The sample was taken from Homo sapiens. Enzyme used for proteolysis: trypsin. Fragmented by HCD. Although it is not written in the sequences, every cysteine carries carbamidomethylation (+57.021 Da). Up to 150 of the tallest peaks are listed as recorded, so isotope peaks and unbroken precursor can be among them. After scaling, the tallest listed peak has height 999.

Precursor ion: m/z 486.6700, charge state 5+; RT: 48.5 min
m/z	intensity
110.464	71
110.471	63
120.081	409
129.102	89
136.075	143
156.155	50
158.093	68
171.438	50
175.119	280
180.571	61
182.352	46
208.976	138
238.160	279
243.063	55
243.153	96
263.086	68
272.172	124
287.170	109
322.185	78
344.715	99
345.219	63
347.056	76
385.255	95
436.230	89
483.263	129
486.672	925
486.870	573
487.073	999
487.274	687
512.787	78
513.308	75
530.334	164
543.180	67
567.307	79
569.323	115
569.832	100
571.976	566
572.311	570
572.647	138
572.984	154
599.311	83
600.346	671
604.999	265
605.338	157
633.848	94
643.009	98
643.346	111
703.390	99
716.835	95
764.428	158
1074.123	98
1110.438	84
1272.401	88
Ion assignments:
* 175.119 = y1 +R
* 322.185 = y2 +F
* 436.230 = y3 +N
* 512.787 = y8(2+)
* 569.323 = y9(2+) +L
* 633.848 = y10(2+) +E
* 571.976 = y14(3+)
* 604.999 = y15(3+) +V
* 643.009 = y16(3+) +N
* 703.390 = b12(2+)
* 158.093 = y1-NH3
* 243.153 = b4-H2O(2+)
* 483.263 = precursor-NH3(5+)
* 486.672 = precursor(5+)
* 120.081 = immonium F
* 136.075 = immonium Y
* 486.870 = precursor(5+) 13C
* 487.073 = precursor(5+) 13C2
* 487.274 = precursor(5+) 13C3
* 572.311 = y14(3+) 13C
* 572.647 = y14(3+) 13C2
* 572.984 = y14(3+) 13C3
* 605.338 = y15(3+) 13C
* 643.346 = y16(3+) 13C
Assignment: ARKFNVGRAYELLRGYVNFR (probable, 90%)
PTMs: none
Formula: C111H173N35O27
Theoretical neutral mass: 2428.3240 Da
Mass error: -4.3 ppm
Backbone bonds with an ion: 9 of 19
Protein match: Retinaldehyde-binding protein 1 (RLBP1, P12271)
Neutral mass: 2428.314 Da